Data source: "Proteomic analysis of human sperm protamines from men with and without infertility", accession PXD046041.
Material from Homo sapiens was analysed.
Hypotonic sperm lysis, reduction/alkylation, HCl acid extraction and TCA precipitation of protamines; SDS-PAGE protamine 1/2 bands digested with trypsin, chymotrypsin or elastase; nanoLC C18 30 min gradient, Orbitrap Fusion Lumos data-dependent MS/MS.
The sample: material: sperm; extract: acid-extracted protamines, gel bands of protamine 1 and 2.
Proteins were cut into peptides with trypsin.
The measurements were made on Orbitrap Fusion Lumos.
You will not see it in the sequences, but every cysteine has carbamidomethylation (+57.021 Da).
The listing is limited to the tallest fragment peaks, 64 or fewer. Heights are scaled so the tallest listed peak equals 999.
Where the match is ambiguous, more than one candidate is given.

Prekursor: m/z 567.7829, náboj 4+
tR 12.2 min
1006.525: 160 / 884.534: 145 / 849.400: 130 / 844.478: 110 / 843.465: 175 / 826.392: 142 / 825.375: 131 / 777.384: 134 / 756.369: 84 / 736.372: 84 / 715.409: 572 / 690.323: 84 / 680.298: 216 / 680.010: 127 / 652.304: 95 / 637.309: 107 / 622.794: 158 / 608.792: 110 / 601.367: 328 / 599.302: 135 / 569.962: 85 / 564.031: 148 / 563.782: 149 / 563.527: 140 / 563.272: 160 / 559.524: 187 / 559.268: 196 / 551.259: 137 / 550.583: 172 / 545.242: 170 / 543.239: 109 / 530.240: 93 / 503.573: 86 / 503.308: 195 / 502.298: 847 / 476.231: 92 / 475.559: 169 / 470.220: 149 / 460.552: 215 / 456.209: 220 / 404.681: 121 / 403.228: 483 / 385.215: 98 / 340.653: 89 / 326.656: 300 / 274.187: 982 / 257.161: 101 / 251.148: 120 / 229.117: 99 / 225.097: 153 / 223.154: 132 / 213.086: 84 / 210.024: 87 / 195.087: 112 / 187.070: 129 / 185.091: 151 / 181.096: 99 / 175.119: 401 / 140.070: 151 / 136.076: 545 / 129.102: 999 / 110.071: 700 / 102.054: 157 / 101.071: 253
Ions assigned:
* 101.07 = Q immonium
* 102.05 = a1
* 110.07 = H immonium
* 136.08 = Y immonium
* 175.12 = y1
* 195.09 = int GH
* 213.09 = b2-H2O
* 225.10 = int SH
* 229.12 = int VE
* 257.16 = y2-NH3
* 274.19 = y2
* 340.65 = b6-H2O++
* 385.22 = y3-H2O
* 403.23 = y3
* 404.68 = b7-H2O++
* 456.21 = b4-H2O
* 502.30 = y4
* 543.24 = b5-H2O
* 563.27 = b10++
* 563.53 = prec-NH3++++
* 563.78 = y9-NH3++
* 569.96 = y14+++
* 601.37 = y5
* 622.79 = b11-H2O++
* 637.31 = y16+++
* 680.01 = y17+++
* 680.30 = b6-H2O
* 715.41 = y6
* 777.38 = y13-NH3++
* 825.38 = b14-H2O++
* 843.47 = y7
* 1006.53 = y8
Peptide: ETKN[Deamidated]SHQNKGHYQNVVEVR (85%) or ETKNSHQN[Deamidated]KGHYQNVVEVR (5%)
These differ only in where the modification sits.
Mods: deamidation on N4 | Molecular formula: C95H150N32O33 | Monoisotopic mass: 2267.1043 Da | Explained intensity: 61% | Backbone bonds with an ion: 12 of 18 | Protein's organism: Homo sapiens